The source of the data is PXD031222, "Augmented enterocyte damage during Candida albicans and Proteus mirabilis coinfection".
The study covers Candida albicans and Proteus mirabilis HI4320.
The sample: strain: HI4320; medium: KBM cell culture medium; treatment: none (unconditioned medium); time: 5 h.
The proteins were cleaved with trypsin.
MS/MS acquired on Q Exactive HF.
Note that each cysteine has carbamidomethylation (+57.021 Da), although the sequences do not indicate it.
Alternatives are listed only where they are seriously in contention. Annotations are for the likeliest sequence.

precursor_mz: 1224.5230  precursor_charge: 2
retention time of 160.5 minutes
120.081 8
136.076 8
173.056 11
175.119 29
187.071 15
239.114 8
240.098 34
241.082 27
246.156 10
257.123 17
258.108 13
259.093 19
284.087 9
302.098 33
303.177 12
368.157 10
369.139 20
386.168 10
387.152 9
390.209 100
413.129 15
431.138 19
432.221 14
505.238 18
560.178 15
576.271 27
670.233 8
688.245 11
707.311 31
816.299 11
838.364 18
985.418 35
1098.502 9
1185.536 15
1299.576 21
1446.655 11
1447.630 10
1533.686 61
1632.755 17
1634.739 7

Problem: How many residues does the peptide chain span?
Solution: 22 residues long.

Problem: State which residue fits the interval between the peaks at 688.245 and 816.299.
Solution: The residue mass of glutamine (Q) is 128.059, which matches the gap of 128.054.

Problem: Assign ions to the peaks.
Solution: 175.119 y1 | 246.156 y2 | 303.177 y3 | 390.209 y4 | 505.238 y5 | 576.271 y6 | 707.311 y7 | 838.364 y8 | 985.418 y9 | 1098.502 y10 | 1185.536 y11 | 1299.576 y12 | 1446.655 y13 | 1533.686 y14 | 1632.755 y15 | 173.056 b2 | 302.098 b3 | 431.138 b4 | 560.178 b5 | 688.245 b6 | 816.299 b7 | 284.087 b3-H2O | 413.129 b4-H2O | 670.233 b6-H2O | 187.071 int. GE | 240.098 int. EQ-H2O | 241.082 int. EE-H2O | 257.123 int. QQ | 258.108 int. EQ | 259.093 int. EE | 368.157 int. EQQ-H2O | 369.139 int. EEQ-H2O | 386.168 int. EQQ | 387.152 int. EEQ | 120.081 immonium F

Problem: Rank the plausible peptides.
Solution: DGEEEQQVSFNSIFMMADSGAR (confident)

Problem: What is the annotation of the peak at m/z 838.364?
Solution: You are looking at y8 at m/z 838.364, which corresponds to the last 8 residues (MMADSGAR), charge 1+.

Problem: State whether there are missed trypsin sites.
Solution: No site was missed.

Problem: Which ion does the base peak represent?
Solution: The signal at m/z 390.209 corresponds to y4, namely the last 4 residues (SGAR), charge 1+.

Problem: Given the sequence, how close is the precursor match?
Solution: We calculate m/z 1224.5257, so the error is -2.2 ppm.